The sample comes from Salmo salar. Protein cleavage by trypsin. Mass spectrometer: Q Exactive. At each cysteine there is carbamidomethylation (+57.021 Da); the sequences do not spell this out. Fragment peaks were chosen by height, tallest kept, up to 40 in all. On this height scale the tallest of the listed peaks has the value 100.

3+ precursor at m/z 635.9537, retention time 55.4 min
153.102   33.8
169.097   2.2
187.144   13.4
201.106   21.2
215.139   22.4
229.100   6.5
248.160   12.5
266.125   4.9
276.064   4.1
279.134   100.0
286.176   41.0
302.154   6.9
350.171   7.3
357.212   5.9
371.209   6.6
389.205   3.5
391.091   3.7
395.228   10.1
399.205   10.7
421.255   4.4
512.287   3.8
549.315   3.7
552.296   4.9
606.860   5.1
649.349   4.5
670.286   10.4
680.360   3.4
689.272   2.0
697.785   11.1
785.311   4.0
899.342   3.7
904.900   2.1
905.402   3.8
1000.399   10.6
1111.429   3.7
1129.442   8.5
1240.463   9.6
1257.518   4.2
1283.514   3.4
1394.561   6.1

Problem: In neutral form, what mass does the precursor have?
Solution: 1904.839 Da, from (m/z − 1.00728) × 3.

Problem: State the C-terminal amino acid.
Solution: K = lysine.

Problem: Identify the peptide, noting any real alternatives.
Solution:
- PMGLIHQETNDCDFTK (0.99)

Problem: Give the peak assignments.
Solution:
201.106	a2
229.100	b2
248.160	y2
302.154	internal-MGL
371.209	a4
389.205	b7++
391.091	internal-DCD
395.228	y3
399.205	b4
421.255	internal-GLIH
512.287	b5
649.349	b6
670.286	y5
689.272	y11-NH3++
697.785	y11++
785.311	y6
904.900	y15++
905.402	y15++ isotope
1000.399	y8
1111.429	y9-H2O
1129.442	y9
1240.463	y10-NH3
1394.561	y11